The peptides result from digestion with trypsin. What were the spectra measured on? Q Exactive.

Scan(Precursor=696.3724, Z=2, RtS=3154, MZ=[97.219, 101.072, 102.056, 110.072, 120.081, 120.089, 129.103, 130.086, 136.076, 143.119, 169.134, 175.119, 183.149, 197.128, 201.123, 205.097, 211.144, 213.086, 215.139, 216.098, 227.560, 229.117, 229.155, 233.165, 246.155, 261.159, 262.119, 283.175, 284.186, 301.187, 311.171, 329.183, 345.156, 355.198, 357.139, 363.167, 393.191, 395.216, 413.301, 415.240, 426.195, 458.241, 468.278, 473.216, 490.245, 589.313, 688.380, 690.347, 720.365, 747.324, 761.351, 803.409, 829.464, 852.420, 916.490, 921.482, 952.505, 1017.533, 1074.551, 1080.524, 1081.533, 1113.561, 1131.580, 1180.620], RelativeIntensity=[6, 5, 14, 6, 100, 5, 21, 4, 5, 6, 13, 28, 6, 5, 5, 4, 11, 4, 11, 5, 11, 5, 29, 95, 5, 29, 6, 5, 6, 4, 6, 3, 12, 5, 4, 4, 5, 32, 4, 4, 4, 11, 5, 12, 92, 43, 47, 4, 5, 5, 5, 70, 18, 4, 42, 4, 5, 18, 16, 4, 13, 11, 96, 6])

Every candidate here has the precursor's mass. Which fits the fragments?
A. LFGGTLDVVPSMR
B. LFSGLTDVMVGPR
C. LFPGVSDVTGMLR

A, LFGGTLDVVPSMR. The b and y ions that match come to 11 for A, 3 for B and 5 for C.

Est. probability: 99%
What each peak is:
ion	m/z
immonium F	120.081
y11	1131.580
a2	233.165
y4	490.245
y7	803.409
y6	688.380
y5	589.313
y8	916.490
b2	261.159
y1	175.119
y9	1017.533
y10	1074.551
int(VP-CO)	169.134
y4-NH3	473.216
y11-H2O	1113.561
b5-H2O	458.241
int(TL)	215.139
int(FGG)	262.119
int(LD)	229.117
int(VP)	197.128
int(GGT)	216.098
y3	393.191
int(LD-CO)	201.123
int(FGGT)	363.167
int(FG)	205.097
int(GGTL)	329.183